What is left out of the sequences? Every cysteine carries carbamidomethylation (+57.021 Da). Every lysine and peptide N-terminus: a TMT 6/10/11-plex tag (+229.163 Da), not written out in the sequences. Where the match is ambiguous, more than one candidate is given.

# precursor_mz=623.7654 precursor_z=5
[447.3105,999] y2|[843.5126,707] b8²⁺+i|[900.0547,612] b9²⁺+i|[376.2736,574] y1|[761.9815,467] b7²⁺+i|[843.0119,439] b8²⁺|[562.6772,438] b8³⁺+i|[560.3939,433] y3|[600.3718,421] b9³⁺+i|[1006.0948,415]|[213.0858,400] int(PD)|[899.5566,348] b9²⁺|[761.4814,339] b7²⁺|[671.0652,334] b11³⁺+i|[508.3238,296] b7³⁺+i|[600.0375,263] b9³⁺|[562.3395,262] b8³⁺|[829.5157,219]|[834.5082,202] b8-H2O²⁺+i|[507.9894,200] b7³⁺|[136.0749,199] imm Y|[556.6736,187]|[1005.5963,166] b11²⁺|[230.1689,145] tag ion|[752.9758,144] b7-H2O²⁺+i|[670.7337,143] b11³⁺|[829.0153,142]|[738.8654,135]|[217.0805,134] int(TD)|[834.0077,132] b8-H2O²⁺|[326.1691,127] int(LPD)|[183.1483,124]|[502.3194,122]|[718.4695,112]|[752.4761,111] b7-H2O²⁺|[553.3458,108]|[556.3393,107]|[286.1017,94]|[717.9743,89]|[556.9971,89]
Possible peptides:
* KKFETLSYLPDLTDSELAK (strong, 90%)
Elemental formula: C132[13C]16H240N26[15N]4O41
Theoretical neutral mass: 3113.8035 Da
Mass error: -4.1 ppm
Matched intensity: 82%
Backbone bonds with an ion: 7 of 18

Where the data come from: The sample under study is from Arabidopsis thaliana. Whole 9-day-old seedlings treated 12 h with 5 µg/mL tunicamycin or untreated; urea lysis, TCA precipitation, trypsin digestion, TMT labelling, high-pH reverse-phase fractionation, nanoLC-MS/MS on Q Exactive Plus. Sample details: material: whole seedlings. The digesting enzyme was trypsin. Fragmentation | HCD.